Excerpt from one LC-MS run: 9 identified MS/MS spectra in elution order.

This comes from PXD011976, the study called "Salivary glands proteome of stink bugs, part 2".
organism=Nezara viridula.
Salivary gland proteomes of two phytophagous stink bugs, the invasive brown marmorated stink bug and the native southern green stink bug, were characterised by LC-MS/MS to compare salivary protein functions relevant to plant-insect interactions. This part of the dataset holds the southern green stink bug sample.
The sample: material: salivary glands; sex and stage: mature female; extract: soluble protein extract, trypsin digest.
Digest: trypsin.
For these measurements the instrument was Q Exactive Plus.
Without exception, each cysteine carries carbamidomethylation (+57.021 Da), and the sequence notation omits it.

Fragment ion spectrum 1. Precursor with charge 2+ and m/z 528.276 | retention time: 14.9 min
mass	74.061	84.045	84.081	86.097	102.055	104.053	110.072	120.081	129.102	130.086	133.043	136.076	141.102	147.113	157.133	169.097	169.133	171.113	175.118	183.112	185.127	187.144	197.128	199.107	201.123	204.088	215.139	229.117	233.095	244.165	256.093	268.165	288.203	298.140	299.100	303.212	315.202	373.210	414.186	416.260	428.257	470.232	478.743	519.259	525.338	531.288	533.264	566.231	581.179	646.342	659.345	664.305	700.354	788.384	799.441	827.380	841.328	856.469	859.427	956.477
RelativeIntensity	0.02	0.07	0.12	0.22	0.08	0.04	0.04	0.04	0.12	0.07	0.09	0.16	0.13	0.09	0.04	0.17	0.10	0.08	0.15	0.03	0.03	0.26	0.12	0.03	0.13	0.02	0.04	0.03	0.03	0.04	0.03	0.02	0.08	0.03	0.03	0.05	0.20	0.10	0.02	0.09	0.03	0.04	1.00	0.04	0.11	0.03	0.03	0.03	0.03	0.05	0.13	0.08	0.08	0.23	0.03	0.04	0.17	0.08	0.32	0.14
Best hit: VPAEQDQLR, probability 99%
Explained intensity: 53%
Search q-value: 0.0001
Assigned peaks: 478.743 = y8(2+); 859.427 = y7; 788.384 = y6; 86.097 = imm L/I; 169.097 = int(PA); 175.118 = y1; 956.477 = y8; 141.102 = int(PA-CO); 659.345 = y5; 197.128 = b2; 169.133 = a2; 416.260 = y3; 102.055 = imm E; 288.203 = y2; 84.045 = imm E-H2O; 470.232 = y8-NH3(2+); 298.140 = int(PAE); 531.288 = y4; 268.165 = b3

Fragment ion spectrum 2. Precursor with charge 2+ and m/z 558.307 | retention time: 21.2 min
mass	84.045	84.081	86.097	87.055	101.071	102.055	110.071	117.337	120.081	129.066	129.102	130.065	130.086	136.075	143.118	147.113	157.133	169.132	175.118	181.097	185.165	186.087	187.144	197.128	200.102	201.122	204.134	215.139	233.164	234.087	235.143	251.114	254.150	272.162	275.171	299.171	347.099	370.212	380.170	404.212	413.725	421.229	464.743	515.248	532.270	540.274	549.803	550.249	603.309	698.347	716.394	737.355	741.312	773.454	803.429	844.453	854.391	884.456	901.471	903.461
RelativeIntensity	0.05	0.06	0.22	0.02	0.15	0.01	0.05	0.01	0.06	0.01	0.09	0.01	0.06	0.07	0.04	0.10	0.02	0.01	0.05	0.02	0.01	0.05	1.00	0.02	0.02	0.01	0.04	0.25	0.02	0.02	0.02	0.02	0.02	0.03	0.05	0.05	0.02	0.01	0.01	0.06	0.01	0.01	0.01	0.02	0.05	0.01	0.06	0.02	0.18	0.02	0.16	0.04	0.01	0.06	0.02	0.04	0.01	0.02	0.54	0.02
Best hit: TIGQLAQEAGK, probability 99%
Explained intensity: 80%
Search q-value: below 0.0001
Assigned peaks: 187.144 = a2; 901.471 = y9; 215.139 = b2; 86.097 = imm L/I; 603.309 = y6; 716.394 = y7; 101.071 = imm Q; 147.113 = y1; 129.102 = y1-H2O; 84.081 = imm K-NH3; 130.086 = y1-NH3; 404.212 = y4; 532.270 = y5; 299.171 = int(IGQ); 84.045 = imm E-H2O; 275.171 = y3; 186.087 = int(GQ); 204.134 = y2; 844.453 = y8; 272.162 = b3; 254.150 = b3-H2O; 197.128 = b2-H2O; 515.248 = y5-NH3; 200.102 = int(AQ); 413.725 = y8-H2O(2+); 102.055 = imm E; 129.066 = int(AG)

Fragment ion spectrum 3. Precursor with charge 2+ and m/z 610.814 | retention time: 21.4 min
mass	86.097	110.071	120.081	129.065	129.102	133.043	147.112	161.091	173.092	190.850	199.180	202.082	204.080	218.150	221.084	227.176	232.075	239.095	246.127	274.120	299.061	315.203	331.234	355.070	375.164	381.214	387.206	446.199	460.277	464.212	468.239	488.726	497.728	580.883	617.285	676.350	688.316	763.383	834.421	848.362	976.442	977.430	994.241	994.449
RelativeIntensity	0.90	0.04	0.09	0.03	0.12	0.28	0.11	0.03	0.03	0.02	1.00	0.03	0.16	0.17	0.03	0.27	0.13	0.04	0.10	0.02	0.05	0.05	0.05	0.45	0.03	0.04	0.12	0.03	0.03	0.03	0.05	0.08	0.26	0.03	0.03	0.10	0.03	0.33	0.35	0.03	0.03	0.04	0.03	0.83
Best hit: LICASSEELAK, probability 99%
Explained intensity: 82%
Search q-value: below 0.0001
Assigned peaks: 199.180 = a2; 86.097 = imm L/I; 994.449 = y9; 834.421 = y8; 763.383 = y7; 133.043 = imm C(cam); 227.176 = b2; 497.728 = y9(2+); 218.150 = y2; 204.080 = int(CA-CO); 232.075 = int(CA); 129.102 = y1-H2O; 387.206 = b3; 147.112 = y1; 246.127 = int(IC-CO); 676.350 = y6; 488.726 = y9-H2O(2+); 331.234 = y3; 977.430 = y9-NH3; 976.442 = y9-H2O; 460.277 = y4; 274.120 = int(IC)

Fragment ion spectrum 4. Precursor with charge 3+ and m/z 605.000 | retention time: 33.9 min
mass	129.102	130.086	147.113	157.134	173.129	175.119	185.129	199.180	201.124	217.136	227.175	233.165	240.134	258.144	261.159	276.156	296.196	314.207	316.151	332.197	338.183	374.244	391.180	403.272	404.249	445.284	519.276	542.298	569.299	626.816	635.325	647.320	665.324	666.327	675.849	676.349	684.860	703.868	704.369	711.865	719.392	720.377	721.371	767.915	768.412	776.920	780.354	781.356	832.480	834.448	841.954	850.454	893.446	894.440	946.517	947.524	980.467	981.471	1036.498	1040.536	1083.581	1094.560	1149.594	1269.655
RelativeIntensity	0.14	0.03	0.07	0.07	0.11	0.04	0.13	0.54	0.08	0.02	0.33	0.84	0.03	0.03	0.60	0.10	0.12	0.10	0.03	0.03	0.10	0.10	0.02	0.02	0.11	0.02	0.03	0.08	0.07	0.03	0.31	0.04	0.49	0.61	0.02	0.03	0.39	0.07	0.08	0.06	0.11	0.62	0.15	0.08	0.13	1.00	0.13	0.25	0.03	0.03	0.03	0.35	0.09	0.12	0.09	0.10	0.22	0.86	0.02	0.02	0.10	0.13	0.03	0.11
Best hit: IFLAVGEHNLLSDKEK, probability 99%
Explained intensity: 57%
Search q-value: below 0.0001
Assigned peaks: 776.920 = y14(2+); 233.165 = a2; 720.377 = y13(2+); 261.159 = b2; 684.860 = y12(2+); 850.454 = y15(2+); 635.325 = y11(2+); 129.102 = y1-H2O; 768.412 = y14-NH3(2+); 185.129 = int(LA); 404.249 = y3; 173.129 = int(LS-CO); 1269.655 = y11; 719.392 = y6; 1083.581 = y9; 947.524 = y8 iso1; 374.244 = b3; 276.156 = y2; 946.517 = y8; 201.124 = int(LS); 767.915 = y14-H2O(2+); 542.298 = y9(2+); 147.113 = y1; 157.134 = int(LA-CO); 711.865 = y13-NH3(2+); 258.144 = y2-H2O; 332.197 = int(FLA); 130.086 = y1-NH3; 626.816 = y11-NH3(2+); 832.480 = y7; 519.276 = y4; 316.151 = int(LSD); 676.349 = y12-NH3(2+); 675.849 = y12-H2O(2+); 445.284 = b4
Likely co-fragmented peptide: ILSIDPTEYR [z=2] - 175.119 = y1; 227.175 = b2; 314.207 = b3; 338.183 = y2; 665.324 = y5; 780.354 = y6; 980.467 = y8

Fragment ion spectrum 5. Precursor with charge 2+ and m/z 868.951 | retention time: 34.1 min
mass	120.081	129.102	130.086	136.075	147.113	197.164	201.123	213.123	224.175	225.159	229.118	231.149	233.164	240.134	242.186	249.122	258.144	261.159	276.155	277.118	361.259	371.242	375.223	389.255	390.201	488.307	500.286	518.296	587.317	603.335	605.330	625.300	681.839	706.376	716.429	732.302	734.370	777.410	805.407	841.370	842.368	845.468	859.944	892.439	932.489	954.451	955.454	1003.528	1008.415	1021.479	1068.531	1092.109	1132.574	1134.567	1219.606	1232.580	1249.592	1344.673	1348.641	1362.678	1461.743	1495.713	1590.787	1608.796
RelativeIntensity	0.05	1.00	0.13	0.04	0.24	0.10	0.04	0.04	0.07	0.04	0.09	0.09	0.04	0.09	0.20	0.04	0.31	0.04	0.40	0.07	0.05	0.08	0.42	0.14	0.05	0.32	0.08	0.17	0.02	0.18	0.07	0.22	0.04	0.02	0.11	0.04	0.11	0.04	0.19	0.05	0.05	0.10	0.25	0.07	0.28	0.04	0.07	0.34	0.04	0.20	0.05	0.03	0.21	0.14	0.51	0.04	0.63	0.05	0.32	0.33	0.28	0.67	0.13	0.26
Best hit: KLFESEASEIDIVEK, probability 99%
Explained intensity: 92%
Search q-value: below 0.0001
Assigned peaks: 129.102 = y1-H2O; 1495.713 = y13; 1249.592 = b11; 1219.606 = y11; 375.223 = y3; 276.155 = y2; 1003.528 = y9; 1362.678 = b12; 488.307 = y4; 1348.641 = y12; 258.144 = y2-H2O; 932.489 = y8; 1461.743 = b13; 1608.796 = y14; 859.944 = precursor-H2O(2+); 147.113 = y1; 625.300 = b11(2+); 1132.574 = y10; 1021.479 = b9; 242.186 = b2; 805.407 = b7; 603.335 = y5; 518.296 = b4; 389.255 = b3; 1134.567 = b10; 130.086 = y1-NH3; 1590.787 = b14; 734.370 = b6; 845.468 = y7; 229.118 = int(ID); 371.242 = b3-H2O; 500.286 = b4-H2O; 277.118 = int(FE); 605.330 = b5; 224.175 = b2-H2O; 892.439 = b8; 390.201 = int(LFE); 120.081 = imm F; 361.259 = a3; 1344.673 = b12-H2O; 777.410 = a7; 201.123 = int(ID-CO); 681.839 = b12(2+); 249.122 = int(FE-CO); 261.159 = int(LF); 233.164 = int(LF-CO); 225.159 = b2-NH3; 706.376 = a6; 587.317 = b5-H2O

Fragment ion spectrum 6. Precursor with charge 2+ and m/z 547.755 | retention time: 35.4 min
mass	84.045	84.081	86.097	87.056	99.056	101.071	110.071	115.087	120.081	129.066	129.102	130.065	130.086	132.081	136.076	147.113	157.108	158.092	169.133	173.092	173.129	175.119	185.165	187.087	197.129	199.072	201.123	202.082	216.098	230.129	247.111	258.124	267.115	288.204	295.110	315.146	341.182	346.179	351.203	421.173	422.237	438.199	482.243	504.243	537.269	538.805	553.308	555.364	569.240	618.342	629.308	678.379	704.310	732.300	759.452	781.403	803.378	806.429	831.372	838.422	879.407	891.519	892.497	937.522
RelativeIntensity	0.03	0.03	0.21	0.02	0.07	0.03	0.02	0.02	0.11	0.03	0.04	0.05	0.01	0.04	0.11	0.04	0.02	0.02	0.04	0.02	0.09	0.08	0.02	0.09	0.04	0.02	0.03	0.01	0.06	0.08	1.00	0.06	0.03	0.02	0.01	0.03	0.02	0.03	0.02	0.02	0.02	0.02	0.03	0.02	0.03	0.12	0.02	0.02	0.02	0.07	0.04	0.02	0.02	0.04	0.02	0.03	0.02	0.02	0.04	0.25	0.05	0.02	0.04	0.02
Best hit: TNSYFMGFK, probability 90%
Explained intensity: 16%
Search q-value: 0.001
Assigned peaks: 136.076 = imm Y; 120.081 = imm F; 216.098 = b2; 879.407 = y7; 129.102 = y1-H2O; 147.113 = y1; 629.308 = y5; 482.243 = y4; 84.081 = imm K-NH3; 351.203 = y3; 87.056 = imm N; 199.072 = b2-NH3; 130.086 = y1-NH3
Likely co-fragmented peptide: AWGYAMQLR [z=2] - 175.119 = y1; 258.124 = b2; 288.204 = y2; 315.146 = b3; 618.342 = y5; 781.403 = y6; 838.422 = y7

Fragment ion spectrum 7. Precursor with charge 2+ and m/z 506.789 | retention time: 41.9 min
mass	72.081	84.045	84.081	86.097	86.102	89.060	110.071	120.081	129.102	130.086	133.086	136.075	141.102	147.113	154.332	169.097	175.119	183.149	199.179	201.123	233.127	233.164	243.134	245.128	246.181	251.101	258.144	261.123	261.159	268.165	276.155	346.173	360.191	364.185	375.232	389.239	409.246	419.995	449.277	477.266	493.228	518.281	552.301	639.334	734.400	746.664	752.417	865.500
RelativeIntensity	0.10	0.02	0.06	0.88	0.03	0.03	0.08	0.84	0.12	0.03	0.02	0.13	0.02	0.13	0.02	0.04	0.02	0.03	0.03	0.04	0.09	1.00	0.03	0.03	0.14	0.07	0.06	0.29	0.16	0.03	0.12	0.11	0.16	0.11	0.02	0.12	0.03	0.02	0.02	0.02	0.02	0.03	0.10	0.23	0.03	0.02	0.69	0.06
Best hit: FILSYLEK, probability 99%
Explained intensity: 80%
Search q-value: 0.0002
Assigned peaks: 233.164 = a2; 86.097 = imm L/I; 120.081 = imm F; 752.417 = y6; 639.334 = y5; 261.159 = b2; 136.075 = imm Y; 147.113 = y1; 389.239 = y3; 129.102 = y1-H2O; 276.155 = y2; 346.173 = int(LSY-H2O); 364.185 = int(LSY); 552.301 = y4; 251.101 = int(SY); 865.500 = y7; 84.081 = imm K-NH3; 258.144 = y2-H2O; 201.123 = int(LS); 130.086 = y1-NH3; 243.134 = int(LE); 734.400 = y6-H2O; 493.228 = int(SYLE); 84.045 = imm E-H2O

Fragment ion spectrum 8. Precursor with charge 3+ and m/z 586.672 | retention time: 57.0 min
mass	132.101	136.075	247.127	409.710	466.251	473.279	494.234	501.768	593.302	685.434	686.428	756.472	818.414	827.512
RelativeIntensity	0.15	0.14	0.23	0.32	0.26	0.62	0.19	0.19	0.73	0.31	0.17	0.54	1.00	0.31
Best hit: NHELVPGALAAVIANLR, probability 90%
Explained intensity: 87%
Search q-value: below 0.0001
Assigned peaks: 818.414 = b8; 593.302 = b5; 473.279 = y4; 756.472 = y7; 409.710 = b8(2+); 685.434 = y6; 827.512 = y8; 466.251 = b9(2+); 501.768 = b10(2+); 494.234 = b4

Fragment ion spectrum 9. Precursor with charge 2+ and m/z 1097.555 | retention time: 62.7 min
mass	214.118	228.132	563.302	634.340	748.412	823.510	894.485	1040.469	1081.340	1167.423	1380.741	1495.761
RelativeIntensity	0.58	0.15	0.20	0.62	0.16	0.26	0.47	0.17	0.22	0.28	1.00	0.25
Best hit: VNINEEDPFELFIASTDIK, probability 90%
Explained intensity: 79%
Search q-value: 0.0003
Assigned peaks: 1380.741 = y12; 634.340 = y6; 214.118 = b2; 894.485 = y8; 1495.761 = y13; 563.302 = y5; 1040.469 = b9-H2O; 228.132 = int(NI)